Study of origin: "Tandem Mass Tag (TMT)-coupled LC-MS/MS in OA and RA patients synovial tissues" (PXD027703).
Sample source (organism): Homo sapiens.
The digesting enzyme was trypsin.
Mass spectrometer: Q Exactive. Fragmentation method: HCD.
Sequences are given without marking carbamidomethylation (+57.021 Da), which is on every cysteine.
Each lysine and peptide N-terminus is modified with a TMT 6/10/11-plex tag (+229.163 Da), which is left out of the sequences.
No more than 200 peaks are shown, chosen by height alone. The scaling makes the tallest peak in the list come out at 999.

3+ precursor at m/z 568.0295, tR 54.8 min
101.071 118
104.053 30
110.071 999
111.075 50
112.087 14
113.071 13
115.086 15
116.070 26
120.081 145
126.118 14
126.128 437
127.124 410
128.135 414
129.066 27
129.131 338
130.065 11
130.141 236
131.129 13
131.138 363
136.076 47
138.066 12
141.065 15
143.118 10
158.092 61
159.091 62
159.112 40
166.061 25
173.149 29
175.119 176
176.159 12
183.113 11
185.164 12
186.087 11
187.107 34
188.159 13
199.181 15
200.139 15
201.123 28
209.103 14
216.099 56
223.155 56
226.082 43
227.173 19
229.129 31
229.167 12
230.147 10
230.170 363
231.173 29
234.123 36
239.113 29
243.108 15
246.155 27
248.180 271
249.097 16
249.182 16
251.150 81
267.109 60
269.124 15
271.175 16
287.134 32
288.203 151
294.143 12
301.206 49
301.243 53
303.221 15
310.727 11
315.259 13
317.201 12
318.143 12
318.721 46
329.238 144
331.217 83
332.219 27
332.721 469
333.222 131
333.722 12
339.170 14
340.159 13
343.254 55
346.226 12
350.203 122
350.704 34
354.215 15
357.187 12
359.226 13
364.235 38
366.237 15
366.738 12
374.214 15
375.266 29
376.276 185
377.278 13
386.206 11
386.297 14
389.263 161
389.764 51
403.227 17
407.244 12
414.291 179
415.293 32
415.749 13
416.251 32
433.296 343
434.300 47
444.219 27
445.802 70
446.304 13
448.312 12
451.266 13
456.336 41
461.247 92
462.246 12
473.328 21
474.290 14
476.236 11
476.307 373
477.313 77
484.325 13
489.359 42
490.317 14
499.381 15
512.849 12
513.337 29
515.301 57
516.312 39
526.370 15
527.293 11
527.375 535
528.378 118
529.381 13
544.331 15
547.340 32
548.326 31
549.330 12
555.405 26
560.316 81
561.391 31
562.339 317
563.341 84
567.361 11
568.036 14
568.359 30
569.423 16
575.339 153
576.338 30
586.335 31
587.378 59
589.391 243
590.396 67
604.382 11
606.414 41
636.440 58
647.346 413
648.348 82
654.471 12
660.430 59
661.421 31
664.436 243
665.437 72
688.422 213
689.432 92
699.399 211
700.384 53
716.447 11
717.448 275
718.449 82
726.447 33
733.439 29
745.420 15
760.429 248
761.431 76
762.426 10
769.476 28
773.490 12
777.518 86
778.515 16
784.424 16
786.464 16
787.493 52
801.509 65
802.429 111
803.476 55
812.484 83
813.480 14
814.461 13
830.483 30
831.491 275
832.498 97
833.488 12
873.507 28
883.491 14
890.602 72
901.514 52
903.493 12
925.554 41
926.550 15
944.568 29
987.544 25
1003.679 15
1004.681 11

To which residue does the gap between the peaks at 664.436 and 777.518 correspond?
For a gap of 113.082, the match is leucine or isoleucine (L/I), with residue mass 113.084.

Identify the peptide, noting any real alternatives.
ALLHLLLHEGK (0.99)

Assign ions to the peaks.
110.071 (imm. H) | 111.075 (imm. H iso1) | 126.118 (reporter) | 126.128 (reporter) | 127.124 (reporter) | 128.135 (reporter) | 129.131 (reporter) | 130.141 (reporter) | 131.138 (reporter) | 230.170 (tag ion) | 231.173 (tag ion iso1) | 301.206 (b1) | 332.721 (b4^2+) | 333.222 (b4^2+ iso1) | 333.722 (b4^2+ iso2) | 350.203 (y4^2+) | 350.704 (y4^2+ iso1) | 364.235 (int LLH) | 376.276 (y1) | 377.278 (y1 iso1) | 386.297 (a2) | 389.263 (b5^2+) | 389.764 (b5^2+ iso1) | 414.291 (b2) | 415.293 (b2 iso1) | 433.296 (y2) | 434.300 (y2 iso1) | 445.802 (b6^2+) | 446.304 (b6^2+ iso1) | 499.381 (a3) | 527.375 (b3) | 528.378 (b3 iso1) | 529.381 (b3 iso2) | 544.331 (y3-18) | 562.339 (y3) | 563.341 (y3 iso1) | 636.440 (a4) | 664.436 (b4) | 665.437 (b4 iso1) | 699.399 (y4) | 777.518 (b5) | 778.515 (b5 iso1) | 812.484 (y5) | 813.480 (y5 iso1) | 890.602 (b6) | 1003.679 (b7) | 1004.681 (b7 iso1)